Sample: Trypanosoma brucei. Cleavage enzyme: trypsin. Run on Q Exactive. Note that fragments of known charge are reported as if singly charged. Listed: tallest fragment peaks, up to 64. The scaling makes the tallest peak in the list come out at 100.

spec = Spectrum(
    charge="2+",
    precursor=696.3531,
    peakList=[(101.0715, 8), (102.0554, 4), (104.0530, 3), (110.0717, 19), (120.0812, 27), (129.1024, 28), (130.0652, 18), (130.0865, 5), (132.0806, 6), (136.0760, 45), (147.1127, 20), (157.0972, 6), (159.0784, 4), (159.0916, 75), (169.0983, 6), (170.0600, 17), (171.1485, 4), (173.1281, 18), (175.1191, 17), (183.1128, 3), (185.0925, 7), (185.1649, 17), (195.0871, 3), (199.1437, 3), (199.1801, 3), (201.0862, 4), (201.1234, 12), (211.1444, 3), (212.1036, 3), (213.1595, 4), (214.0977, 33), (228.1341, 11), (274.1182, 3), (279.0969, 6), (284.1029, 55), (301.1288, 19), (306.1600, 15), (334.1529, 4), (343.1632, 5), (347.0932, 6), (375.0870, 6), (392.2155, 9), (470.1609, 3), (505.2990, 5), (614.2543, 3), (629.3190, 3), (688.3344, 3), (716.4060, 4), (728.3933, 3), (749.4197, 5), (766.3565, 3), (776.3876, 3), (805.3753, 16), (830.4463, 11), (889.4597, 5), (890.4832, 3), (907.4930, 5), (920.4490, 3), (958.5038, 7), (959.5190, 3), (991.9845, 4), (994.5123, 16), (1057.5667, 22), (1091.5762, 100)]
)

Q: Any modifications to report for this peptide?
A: No, there is none to report.

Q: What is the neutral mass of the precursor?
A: The neutral mass is 1390.692 Da, from (m/z − 1.00728) × 2.

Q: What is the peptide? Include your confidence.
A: WNPSGTMLLSASK
Probability: 99%

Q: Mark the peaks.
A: [(104.0530, "imm M"), (129.1024, "y1-H2O"), (130.0865, "y1-NH3"), (147.1127, "y1"), (159.0916, "imm W"), (284.1029, "b2-NH3"), (301.1288, "b2"), (343.1632, "internal-PSGT"), (392.2155, "y4"), (505.2990, "y5"), (749.4197, "y7"), (907.4930, "y9"), (994.5123, "y10"), (1091.5762, "y11")]

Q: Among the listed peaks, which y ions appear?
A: y1, y4, y5, y7, y9, y10 and y11.

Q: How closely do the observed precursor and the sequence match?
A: The mass error is +0.1 ppm, as the calculated m/z is 696.3530.

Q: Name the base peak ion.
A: Assignment for m/z 1091.5762: y11, i.e. the last 11 residues (PSGTMLLSASK), charge 1+.

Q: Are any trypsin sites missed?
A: No, none.